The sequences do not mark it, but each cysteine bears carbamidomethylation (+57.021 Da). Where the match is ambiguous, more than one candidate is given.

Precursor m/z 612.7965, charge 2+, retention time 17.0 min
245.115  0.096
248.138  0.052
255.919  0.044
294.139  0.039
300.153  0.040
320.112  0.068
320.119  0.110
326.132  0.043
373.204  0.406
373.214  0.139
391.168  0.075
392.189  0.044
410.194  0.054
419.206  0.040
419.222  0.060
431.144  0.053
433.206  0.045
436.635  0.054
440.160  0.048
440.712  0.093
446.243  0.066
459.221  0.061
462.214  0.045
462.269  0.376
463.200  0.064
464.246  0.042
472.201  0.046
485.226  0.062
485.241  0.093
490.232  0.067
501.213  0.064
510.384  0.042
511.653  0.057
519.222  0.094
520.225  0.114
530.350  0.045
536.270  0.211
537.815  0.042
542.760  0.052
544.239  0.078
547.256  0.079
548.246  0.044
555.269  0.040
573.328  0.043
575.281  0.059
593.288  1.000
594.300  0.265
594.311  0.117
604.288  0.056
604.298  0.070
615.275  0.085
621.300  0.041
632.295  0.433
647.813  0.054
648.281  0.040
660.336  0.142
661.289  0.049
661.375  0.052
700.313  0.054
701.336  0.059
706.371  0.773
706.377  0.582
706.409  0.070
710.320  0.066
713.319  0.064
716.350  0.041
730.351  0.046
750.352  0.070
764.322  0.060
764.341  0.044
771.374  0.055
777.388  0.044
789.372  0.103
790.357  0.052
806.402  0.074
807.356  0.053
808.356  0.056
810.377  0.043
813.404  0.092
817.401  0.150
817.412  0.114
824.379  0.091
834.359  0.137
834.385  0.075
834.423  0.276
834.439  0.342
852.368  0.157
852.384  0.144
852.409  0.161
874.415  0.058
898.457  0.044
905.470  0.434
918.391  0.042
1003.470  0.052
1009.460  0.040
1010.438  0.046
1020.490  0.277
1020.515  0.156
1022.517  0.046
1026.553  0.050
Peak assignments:
- 245.12: y2
- 373.20: y3
- 536.27: y4
- 593.29: y5
- 706.38: y6
- 834.44: y7
- 905.47: y8
- 1020.49: y9
- 320.12: b3
- 391.17: b4
- 519.22: b5
- 632.30: b6
- 852.38: b8
- 575.28: y5-H2O
- 817.41: y7-NH3
- 1003.47: y9-NH3
- 501.21: b5-H2O
- 615.28: b6-NH3
- 834.39: b8-H2O
- 604.29: p-NH3++
- 462.27: internal-LGYK
Ranking:
1. GFDAQLGYKPE [almost certain]
Mods: none; Elemental formula: C56H81N13O18; Error: -3.1 ppm; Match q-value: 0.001; From protein: TonB-dependent receptor (CC_0210, Q9ABL7); Protein positions: 689-699; Protein's organism: Caulobacter vibrioides; Peptide ends: one end was not made by the enzyme; Residues the ladder does not order: G1-F2, P10-E11

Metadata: This sample is of Caulobacter vibrioides origin. Proteins were cut into peptides with trypsin. Recorded on timsTOF Pro.